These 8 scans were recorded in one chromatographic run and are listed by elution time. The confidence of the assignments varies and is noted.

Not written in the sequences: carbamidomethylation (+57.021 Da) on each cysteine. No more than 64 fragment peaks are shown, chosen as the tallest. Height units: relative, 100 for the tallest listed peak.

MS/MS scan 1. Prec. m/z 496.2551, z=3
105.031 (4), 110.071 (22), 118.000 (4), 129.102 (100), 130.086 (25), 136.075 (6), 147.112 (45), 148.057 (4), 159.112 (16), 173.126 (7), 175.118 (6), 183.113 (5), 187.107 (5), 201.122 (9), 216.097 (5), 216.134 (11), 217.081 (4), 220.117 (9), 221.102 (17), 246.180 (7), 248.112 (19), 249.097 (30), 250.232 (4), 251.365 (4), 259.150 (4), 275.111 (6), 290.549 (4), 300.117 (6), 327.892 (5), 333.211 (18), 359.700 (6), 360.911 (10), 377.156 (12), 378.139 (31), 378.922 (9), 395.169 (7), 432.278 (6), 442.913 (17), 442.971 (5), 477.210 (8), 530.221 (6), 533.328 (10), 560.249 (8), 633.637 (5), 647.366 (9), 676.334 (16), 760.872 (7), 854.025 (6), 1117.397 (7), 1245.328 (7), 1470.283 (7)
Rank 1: QHEVTSGTNTVSVK
Estimated confidence: high
Other contenders: none close
Modifications: none
Observed mass: 1485.743 Da
Assignments:
- y1, 147.112
- y2, 246.180
- y3, 333.211
- y4, 432.278
- y5, 533.328
- y6, 647.366
- b3, 395.169
- y1-H2O, 129.102
- y1-NH3, 130.086
- b2-H2O, 248.112
- b2-NH3, 249.097
- b3-H2O, 377.156
- b3-NH3, 378.139
- b4-NH3, 477.210
- internal VS-CO, 159.112
- internal VT-CO, 173.126
- internal VT-H2O, 183.113
- internal VS, 187.107
- internal VT, 201.122
- internal TN, 216.097
- imm H, 110.071

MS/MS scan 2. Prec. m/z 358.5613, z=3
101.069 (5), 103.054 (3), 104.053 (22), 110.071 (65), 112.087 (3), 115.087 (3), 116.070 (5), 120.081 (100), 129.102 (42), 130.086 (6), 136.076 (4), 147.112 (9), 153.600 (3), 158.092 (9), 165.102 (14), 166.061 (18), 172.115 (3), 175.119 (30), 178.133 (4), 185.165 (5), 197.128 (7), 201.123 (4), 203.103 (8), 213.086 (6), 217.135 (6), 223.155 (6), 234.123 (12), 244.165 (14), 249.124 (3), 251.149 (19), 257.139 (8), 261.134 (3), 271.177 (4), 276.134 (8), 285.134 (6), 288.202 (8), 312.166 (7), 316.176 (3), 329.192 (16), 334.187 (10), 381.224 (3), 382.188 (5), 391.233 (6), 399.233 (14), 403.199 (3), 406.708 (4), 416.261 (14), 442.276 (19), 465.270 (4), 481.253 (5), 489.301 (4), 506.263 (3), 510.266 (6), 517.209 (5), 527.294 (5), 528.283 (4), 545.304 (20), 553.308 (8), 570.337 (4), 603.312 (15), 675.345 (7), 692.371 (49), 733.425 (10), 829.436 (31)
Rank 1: VIKPFSALAK
Estimated confidence: low
Other contenders: none close
Observed mass: 1072.662 Da
Assignments:
- y1, 147.112
- y5, 489.301
- y7, 733.425
- y1-H2O, 129.102
- y1-NH3, 130.086
- y2-NH3, 201.123
- a2, 185.165
- imm F, 120.081
Probable second peptide in the scan: MIHFEQIR, 3+, precursor 358.52. Ions: y1 175.119, y2 288.202, b3 382.188, y3 416.261, y4 545.304, y5 692.371, y6 829.436

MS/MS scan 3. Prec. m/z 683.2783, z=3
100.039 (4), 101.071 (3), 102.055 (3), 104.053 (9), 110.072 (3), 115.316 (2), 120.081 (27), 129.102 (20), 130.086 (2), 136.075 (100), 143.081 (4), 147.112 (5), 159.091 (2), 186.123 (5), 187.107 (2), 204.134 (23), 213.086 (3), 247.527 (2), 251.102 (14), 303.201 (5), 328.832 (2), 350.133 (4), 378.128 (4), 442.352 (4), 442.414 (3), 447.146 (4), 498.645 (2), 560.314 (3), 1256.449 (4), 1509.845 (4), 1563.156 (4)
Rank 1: unidentified
Observed mass: 2046.813 Da

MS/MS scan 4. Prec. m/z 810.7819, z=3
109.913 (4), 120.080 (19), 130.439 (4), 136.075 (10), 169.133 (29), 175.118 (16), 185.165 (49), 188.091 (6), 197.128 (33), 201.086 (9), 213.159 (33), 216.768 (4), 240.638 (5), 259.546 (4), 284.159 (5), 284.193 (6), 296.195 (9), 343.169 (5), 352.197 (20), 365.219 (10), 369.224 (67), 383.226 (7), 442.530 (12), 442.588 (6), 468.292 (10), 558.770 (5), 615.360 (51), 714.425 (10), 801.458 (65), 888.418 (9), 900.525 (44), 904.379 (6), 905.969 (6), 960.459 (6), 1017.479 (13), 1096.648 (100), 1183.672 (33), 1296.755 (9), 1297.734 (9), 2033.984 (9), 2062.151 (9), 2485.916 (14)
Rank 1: no reliable match
Observed mass: 2429.324 Da

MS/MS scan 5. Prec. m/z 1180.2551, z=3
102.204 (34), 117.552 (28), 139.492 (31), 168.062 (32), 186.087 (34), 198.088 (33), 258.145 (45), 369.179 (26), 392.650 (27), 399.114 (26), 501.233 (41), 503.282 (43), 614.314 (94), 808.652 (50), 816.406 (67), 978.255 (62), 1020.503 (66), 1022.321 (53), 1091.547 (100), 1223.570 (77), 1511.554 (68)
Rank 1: IDQSGIITGVYSNGVSNEIGQLAMAGFANQGGLEK
Estimated confidence: low
Other contenders: none close
Observed mass: 3537.743 Da
Assignments:
- y5, 503.282
- y8, 816.406
- y10, 1020.503
- y11, 1091.547
- b5, 501.233
- b6, 614.314
- y2-H2O, 258.145
- internal GQ, 186.087

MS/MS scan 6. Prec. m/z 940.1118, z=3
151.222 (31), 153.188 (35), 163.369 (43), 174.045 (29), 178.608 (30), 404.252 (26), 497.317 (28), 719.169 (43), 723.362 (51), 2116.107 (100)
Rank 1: unidentified
Observed mass: 2817.314 Da

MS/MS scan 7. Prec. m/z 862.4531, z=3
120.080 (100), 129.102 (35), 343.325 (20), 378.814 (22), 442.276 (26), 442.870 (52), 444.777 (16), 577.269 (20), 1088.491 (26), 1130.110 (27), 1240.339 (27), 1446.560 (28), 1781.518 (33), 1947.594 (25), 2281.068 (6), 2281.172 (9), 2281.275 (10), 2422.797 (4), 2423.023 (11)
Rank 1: unknown
Observed mass: 2584.337 Da

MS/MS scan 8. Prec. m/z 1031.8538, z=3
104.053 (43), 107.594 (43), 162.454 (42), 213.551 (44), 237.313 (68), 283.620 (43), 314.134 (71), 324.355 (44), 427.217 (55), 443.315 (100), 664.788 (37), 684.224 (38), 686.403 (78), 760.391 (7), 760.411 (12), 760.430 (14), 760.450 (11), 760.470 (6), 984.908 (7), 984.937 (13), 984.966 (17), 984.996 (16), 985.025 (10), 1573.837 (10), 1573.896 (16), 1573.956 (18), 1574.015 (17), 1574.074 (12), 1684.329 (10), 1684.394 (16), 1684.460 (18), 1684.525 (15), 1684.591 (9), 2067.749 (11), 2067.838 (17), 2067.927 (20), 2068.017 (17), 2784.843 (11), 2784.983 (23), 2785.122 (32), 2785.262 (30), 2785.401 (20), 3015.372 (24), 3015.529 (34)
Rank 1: no peptide assigned
Observed mass: 3092.540 Da

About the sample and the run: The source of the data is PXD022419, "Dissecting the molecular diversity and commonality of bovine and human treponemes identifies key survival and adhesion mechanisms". Proteins were subjected to digestion with trypsin. Spectra were acquired on Q Exactive.